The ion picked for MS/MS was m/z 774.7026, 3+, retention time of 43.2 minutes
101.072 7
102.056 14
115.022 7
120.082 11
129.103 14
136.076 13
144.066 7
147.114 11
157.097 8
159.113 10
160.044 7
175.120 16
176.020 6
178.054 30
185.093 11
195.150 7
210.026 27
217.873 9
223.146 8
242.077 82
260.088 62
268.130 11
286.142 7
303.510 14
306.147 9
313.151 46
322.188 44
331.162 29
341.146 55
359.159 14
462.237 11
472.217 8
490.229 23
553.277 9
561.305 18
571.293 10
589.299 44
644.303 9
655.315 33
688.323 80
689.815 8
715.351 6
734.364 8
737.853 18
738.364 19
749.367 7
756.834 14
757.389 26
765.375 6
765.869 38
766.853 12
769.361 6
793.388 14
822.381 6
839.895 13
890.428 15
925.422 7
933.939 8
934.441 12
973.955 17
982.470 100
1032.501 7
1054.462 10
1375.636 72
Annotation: 101.072 -> immonium Q, 120.082 -> immonium F, 157.097 -> int. PS-28, 175.120 -> y1, 185.093 -> int. PS, 242.077 -> b3-18, 260.088 -> b3, 268.130 -> int. PST-18, 286.142 -> int. PST, 306.147 -> int. TGF, 322.188 -> y2, 331.162 -> a4, 341.146 -> b4-18, 359.159 -> b4, 490.229 -> int. PSTGF, 589.299 -> int. PSTGFV, 688.323 -> y13^2, 737.853 -> y14^2, 793.388 -> y7, 839.895 -> y16^2, 890.428 -> y17^2, 925.422 -> y18-17^2, 933.939 -> y18^2, 934.441 -> b20-18^2, 973.955 -> y19-17^2, 982.470 -> y19^2, 1375.636 -> y13
Best match: N[Deamidated]GSVPSTGFVPAGNQDGNGKDFR (high)
Mods: deamidation on N1
Calculated mass: 2321.0673 Da
Share of listed intensity explained: 61%
Bonds covered: 10 of 22
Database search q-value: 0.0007
Precursor neutral mass: 2321.086 Da
Residues whose order the peaks leave open: N1-S3, G8-F9, P11-D16, G17-D21

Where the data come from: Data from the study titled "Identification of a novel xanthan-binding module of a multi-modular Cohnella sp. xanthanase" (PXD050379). Source organism: Cohnella sp. Sample details: strain: 56 VKM B-36720; genome: JAZDQE000000000; material: culture supernatant (secretome); extract: in-gel tryptic digest. For digestion, trypsin was used. Tandem mass spectra were obtained on Q Exactive HF by means of HCD fragmentation.